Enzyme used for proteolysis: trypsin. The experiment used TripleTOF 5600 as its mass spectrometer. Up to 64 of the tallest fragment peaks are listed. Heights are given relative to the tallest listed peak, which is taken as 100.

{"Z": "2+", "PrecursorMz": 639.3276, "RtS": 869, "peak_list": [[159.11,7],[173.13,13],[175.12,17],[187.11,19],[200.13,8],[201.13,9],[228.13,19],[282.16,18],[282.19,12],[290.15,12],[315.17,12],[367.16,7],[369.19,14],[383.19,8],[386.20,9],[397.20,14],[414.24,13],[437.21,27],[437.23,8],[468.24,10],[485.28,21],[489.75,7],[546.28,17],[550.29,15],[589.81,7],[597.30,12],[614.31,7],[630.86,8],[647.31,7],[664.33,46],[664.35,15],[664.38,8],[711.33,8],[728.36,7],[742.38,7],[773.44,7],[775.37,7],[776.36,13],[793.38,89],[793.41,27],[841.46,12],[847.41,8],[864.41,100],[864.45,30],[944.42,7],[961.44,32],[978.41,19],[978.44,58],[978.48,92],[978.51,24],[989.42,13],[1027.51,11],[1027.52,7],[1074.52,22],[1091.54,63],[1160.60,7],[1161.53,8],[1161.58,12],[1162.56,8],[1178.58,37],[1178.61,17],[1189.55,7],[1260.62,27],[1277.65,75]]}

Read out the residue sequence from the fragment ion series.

The neutral mass calculated from the precursor m/z 639.3276 and charge 2+ is 1276.641 Da.

Stepping through the y ions from the C-terminus, beginning from water plus a proton (19.018):
y1 175.12: +156.10 = R
y2 290.15: +115.03 = D
y3 437.21: +147.06 = F
y4 550.29: +113.08 = L/I
y5 664.33: +114.04 = N
y6 793.38: +129.05 = E
y7 864.41: +71.03 = A
y9 1091.54: +227.13 = a gap that fits A + R, or L/I + N, or Q + V (order open)
y10 1178.58: +87.04 = S
Step from the last y ion to MH+: 99.07 = V

Here is the b series, read from the N-terminus and starting from a proton (1.007):
b2 187.11: +186.10 = a gap that fits S + V (order open)
b4 414.24: +227.13 = a gap that fits A + R, or L/I + N, or Q + V (order open)
b5 485.28: +71.04 = A
b6 614.31: +129.03 = E
b7 728.36: +114.05 = N

Sequence with mass gaps: VS<gap 227.13>AENLFDR. Each L may be isoleucine.

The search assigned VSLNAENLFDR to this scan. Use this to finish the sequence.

The gap of 227.13 is LN, calculated 227.127.
The whole peptide comes to 1276.641 Da, against 1276.641 measured.

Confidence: very high, 99%
Ions assigned: 175.12 [y1], 290.15 [y2], 437.21 [y3], 550.29 [y4], 664.33 [y5], 793.38 [y6], 397.20 [y6++], 864.41 [y7], 978.48 [y8], 1091.54 [y9], 546.28 [y9++], 1178.58 [y10], 187.11 [b2], 414.24 [b4], 485.28 [b5], 614.31 [b6], 728.36 [b7], 647.31 [y5-NH3], 775.37 [y6-H2O], 776.36 [y6-NH3], 961.44 [y8-NH3], 1074.52 [y9-NH3], 1161.53 [y10-NH3], 468.24 [b5-NH3], 597.30 [b6-NH3], 711.33 [b7-NH3], 159.11 [a2], 1277.65 [parent], 228.13 [internal LN], 386.20 [internal SLNA]